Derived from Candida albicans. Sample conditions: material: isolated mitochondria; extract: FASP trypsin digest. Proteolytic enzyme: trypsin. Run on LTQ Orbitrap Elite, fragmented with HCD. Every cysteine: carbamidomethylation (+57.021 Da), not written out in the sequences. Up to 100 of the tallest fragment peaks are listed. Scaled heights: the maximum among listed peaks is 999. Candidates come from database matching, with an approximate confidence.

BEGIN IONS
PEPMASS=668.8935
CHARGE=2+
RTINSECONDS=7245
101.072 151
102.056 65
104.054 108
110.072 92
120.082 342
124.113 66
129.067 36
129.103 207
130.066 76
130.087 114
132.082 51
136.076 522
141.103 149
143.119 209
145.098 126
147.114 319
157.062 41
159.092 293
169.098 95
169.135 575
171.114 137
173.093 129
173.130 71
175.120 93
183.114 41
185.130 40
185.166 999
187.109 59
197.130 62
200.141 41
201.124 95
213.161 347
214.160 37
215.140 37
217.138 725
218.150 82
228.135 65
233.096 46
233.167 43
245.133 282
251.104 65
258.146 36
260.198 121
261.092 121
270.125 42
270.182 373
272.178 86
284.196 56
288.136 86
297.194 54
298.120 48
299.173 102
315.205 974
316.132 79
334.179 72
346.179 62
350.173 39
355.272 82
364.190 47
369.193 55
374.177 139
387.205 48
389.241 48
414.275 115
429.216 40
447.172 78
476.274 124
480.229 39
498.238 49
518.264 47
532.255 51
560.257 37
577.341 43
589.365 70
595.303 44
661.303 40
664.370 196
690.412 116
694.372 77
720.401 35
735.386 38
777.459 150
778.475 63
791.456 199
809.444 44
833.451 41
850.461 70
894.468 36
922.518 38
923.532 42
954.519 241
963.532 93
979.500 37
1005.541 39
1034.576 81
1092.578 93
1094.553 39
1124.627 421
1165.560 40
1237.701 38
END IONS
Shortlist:
* VIGLYTTLSELK | 99%
Mods: none | Molecular formula: C62H105N13O19 | Calculated monoisotopic mass: 1335.7650 Da | Precursor mass error: +5.6 ppm | Explained intensity: 34% | Backbone bonds with an ion: 11 of 11 | Protein match: Pho91p (PHO91, Q59VZ6) | Protein positions: 246-257 | Species: Candida albicans
What each peak is: 185.166 is a2, 136.076 is immonium Y, 1124.627 is y10, 270.182 is b3, 213.161 is b2, 147.114 is y1, 954.519 is y8, 129.103 is y1-H2O, 791.456 is y7, 476.274 is y4, 260.198 is y2, 690.412 is y6, 130.087 is y1-NH3, 334.179 is int(GLY), 589.365 is y5, 102.056 is immonium E, 284.196 is int(IGL), 389.241 is y3, 1237.701 is y11
Probably mixed in: IMEWLSYVPAK [z=2] - 218.150 is y2, 245.133 is b2, 315.205 is y3, 374.177 is b3, 414.275 is y4, 560.257 is b4, 577.341 is y5, 664.370 is y6, 777.459 is y7, 963.532 is y8, 1092.578 is y9